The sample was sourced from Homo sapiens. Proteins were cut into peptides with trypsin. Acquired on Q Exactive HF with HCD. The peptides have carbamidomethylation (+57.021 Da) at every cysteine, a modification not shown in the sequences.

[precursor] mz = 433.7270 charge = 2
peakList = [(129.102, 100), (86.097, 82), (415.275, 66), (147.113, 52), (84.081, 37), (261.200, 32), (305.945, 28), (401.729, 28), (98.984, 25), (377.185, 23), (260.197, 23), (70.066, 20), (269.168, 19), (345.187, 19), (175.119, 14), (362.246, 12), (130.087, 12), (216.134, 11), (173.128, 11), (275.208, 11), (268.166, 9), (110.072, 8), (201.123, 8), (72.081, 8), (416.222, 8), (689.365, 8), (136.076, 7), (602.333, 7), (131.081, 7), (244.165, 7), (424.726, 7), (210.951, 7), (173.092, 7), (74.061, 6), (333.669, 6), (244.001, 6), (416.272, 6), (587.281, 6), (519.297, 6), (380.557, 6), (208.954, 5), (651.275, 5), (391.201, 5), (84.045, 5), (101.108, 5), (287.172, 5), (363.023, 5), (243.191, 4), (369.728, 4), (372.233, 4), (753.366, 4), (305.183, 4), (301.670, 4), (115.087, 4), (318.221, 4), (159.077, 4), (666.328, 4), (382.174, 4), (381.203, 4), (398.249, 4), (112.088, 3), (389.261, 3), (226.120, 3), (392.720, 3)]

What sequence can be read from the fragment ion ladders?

For the precursor at m/z 433.7270 in charge state 2+, the neutral mass is 865.439 Da.

Reading the y ions from the C-terminus, with water plus a proton (19.018) as the start:
y1 147.113: +128.095 = K
y2 244.165: +97.052 = P
y3 391.201: +147.036 = M(+15.99)
y4 519.297: +128.096 = K
y5 666.328: +147.031 = M(+15.99)
y6 753.366: +87.038 = S
Mass difference, last y ion to MH+: 113.08 = L/I

Peptide: LSM[Oxidation]KM[Oxidation]PK | calculated mass: 865.440 Da. These steps cannot tell L from I.

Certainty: high
Ion assignments: [(70.066, "P immonium"), (84.081, "K-NH3 immonium"), (86.097, "L/I immonium"), (101.108, "K immonium"), (129.102, "y1-H2O"), (130.087, "y1-NH3"), (147.113, "y1"), (173.128, "a2"), (201.123, "b2"), (244.165, "y2"), (301.670, "y5-CH4SO^2"), (333.669, "y5^2"), (345.187, "y6-CH4SO^2"), (377.185, "y6^2"), (391.201, "y3"), (401.729, "parent-CH4SO^2"), (424.726, "parent-H2O^2"), (519.297, "y4"), (602.333, "y5-CH4SO"), (666.328, "y5"), (689.365, "y6-CH4SO"), (753.366, "y6")]